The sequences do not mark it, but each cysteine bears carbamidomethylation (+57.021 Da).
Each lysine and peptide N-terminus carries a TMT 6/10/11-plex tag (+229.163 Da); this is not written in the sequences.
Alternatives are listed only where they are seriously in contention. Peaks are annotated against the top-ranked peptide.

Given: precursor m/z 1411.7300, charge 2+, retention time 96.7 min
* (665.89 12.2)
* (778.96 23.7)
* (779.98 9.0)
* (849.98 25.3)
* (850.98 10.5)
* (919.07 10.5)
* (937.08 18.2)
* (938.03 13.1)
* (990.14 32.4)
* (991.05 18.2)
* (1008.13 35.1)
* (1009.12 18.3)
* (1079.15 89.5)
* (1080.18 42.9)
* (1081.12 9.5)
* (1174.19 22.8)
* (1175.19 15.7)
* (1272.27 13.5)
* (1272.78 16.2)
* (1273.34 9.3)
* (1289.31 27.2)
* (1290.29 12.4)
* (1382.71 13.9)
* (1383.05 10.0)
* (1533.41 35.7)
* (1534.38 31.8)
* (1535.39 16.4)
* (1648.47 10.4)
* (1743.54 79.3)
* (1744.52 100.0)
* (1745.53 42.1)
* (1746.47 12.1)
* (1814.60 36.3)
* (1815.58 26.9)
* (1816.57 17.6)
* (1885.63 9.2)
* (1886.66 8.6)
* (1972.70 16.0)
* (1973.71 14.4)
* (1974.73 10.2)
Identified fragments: 665.89: b3+; 778.96: b4+; 779.98: b4+ isotope; 849.98: b5+; 850.98: b5+ isotope; 919.07: b6-H2O+; 937.08: b6+; 938.03: b6+ isotope; 990.14: b7-H2O+; 991.05: b7-H2O+ isotope; 1008.13: b7+; 1009.12: b7+ isotope; 1079.15: b8+; 1080.18: b8+ isotope; 1174.19: y10+; 1175.19: y10+ isotope; 1272.27: b21++ or b10-NH3+; 1289.31: b10+; 1290.29: b10+ isotope; 1533.41: y13+; 1534.38: y13+ isotope; 1648.47: b13+; 1743.54: y15+; 1744.52: y15+ isotope; 1814.60: y16+; 1815.58: y16+ isotope; 1885.63: y17+; 1886.66: y17+ isotope; 1972.70: y18+; 1973.71: y18+ isotope
Sequences that fit:
- SYWLASAAPLPMMPLSEEAIRPY 0.90
Modified residues: only the fixed ones
Chemical formula: C128[13C]4H201N28[15N]O35S2
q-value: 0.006
Protein's organism: Homo sapiens
Order not fixed by the main ion series: S1-W3, P9-L10, P11-M13, P14-Y23

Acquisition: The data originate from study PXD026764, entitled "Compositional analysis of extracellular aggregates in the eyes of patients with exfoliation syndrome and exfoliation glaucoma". Organism of origin: Homo sapiens. Experimental condition: material: lens capsule; fraction: 35% acetonitrile elution step. enzyme=trypsin. Note that the data were acquired on Orbitrap Fusion with CID fragmentation. Fragment tolerance: 0.5 m/z.